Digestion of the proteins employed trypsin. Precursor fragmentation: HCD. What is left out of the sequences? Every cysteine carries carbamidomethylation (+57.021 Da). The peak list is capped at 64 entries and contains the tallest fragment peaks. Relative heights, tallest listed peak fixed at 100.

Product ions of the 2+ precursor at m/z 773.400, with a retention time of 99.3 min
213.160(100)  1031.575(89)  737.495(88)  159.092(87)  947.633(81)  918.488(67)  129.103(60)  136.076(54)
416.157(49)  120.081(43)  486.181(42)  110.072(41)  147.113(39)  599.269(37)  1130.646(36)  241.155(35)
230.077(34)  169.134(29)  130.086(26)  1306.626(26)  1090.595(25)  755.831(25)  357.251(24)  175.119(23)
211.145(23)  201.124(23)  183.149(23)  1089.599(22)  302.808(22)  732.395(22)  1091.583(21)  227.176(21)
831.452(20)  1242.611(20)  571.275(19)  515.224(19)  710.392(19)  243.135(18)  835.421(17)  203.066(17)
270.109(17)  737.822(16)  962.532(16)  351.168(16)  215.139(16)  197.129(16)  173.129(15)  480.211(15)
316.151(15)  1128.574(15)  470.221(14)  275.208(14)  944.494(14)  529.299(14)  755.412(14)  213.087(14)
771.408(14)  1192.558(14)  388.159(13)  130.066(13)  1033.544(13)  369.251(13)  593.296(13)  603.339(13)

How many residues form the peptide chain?
Length: 13 residues.

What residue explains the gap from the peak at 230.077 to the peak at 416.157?
Difference 186.080, in line with tryptophan (W) (residue mass 186.079).

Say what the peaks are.
1031.575 y9, 159.092 Imm-W, 918.488 y8, 416.157 b3, 1130.646 y10, 230.077 b2, 175.119 y1, 732.395 y6, 831.452 y7, 515.224 b4, 316.151 internal-SVE, 388.159 a3, 603.339 y5

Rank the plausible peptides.
DNWVLSVEISEVR
Assignment confidence: 0.99